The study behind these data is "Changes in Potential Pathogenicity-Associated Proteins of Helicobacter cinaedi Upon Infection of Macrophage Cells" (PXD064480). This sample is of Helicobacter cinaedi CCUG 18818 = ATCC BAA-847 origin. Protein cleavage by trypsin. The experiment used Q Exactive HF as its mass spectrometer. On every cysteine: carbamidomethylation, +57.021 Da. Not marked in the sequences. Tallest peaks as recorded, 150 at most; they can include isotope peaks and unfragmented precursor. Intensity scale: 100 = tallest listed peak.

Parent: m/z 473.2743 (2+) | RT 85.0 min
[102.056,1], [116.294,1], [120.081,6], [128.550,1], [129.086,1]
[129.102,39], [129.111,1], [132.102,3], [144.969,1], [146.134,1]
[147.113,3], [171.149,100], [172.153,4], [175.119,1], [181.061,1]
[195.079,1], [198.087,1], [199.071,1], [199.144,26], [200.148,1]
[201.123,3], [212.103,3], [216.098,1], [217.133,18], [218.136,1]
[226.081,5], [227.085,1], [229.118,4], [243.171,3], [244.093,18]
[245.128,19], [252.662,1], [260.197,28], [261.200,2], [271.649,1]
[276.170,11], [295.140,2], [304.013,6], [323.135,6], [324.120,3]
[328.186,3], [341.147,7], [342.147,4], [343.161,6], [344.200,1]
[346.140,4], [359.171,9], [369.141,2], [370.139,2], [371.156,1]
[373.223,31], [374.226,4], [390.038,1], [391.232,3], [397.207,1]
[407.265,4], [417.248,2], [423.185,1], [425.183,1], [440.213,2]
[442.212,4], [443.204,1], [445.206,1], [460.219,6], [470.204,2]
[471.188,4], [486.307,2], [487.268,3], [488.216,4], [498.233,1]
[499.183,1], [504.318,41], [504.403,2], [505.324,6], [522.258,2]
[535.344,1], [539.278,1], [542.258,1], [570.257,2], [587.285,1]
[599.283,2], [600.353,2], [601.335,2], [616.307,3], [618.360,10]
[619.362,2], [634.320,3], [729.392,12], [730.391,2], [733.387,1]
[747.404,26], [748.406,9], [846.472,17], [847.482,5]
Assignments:
132.102  y1
260.197  y2
407.265  y3
504.318  y4
252.662  y4^2
618.360  y5
747.404  y6
846.472  y7
199.144  b2
328.186  b3
539.278  b5
243.171  y2-NH3
486.307  y4-H2O
601.335  y5-NH3
729.392  y6-H2O
522.258  b5-NH3
171.149  a2
201.123  internal VE-CO
212.103  internal NP
216.098  internal EN-CO
217.133  internal PF-CO
226.081  internal EN-H2O
229.118  internal VE
244.093  internal EN
245.128  internal PF
276.170  internal FK
323.135  internal ENP-H2O
341.147  internal ENP
343.161  internal VEN
359.171  internal NPF
373.223  internal PFK
440.213  internal VENP
487.268  internal NPFK
488.216  internal ENPF
102.056  immonium E
120.081  immonium F
172.153  a2 M+1
200.148  b2 M+1
218.136  internal PF-CO M+1
227.085  internal EN-H2O M+1
261.200  y2 M+1
374.226  internal PFK M+1
505.324  y4 M+1
619.362  y5 M+1
730.391  y6-H2O M+1
748.406  y6 M+1
847.482  y7 M+1
Peptide candidates:
* VVENPFKI (0.99)
PTMs: none
Species: Helicobacter cinaedi
Precursor neutral mass: 944.534 Da